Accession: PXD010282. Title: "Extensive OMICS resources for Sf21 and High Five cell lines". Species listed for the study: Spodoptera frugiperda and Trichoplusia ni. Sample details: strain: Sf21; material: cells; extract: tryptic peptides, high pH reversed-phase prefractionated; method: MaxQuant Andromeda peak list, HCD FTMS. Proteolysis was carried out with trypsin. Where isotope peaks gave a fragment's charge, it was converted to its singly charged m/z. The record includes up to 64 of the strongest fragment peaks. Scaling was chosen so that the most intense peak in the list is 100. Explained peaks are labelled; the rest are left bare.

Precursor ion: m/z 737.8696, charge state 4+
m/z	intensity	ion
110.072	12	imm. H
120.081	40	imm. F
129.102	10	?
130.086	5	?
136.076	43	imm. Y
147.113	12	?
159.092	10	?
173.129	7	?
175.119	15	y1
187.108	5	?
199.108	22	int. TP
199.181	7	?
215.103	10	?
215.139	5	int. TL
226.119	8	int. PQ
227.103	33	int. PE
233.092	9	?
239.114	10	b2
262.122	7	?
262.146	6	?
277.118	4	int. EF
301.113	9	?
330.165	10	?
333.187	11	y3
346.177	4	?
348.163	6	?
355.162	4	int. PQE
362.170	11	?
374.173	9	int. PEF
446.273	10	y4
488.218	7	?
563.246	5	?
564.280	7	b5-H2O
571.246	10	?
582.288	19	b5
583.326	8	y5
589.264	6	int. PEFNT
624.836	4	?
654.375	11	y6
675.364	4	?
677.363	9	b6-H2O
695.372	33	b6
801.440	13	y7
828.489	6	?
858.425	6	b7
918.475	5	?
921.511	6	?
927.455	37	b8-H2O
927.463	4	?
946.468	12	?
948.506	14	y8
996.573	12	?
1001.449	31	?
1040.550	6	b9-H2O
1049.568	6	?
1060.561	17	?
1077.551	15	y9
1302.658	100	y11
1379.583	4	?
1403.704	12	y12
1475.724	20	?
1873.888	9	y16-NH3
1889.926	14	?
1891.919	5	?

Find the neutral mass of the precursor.
2947.449 Da, which is the difference m/z − 1.00728 multiplied by 4.

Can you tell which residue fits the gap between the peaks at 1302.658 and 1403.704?
For a gap of 101.046, the match is threonine (T), with residue mass 101.048.

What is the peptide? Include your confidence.
HTLTELYSIPEFNTPQEFFAHLASR
Match probability: 99%

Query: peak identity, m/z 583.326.
mz=583.326; ion=y5; description=the last 5 residues (HLASR), charge 1+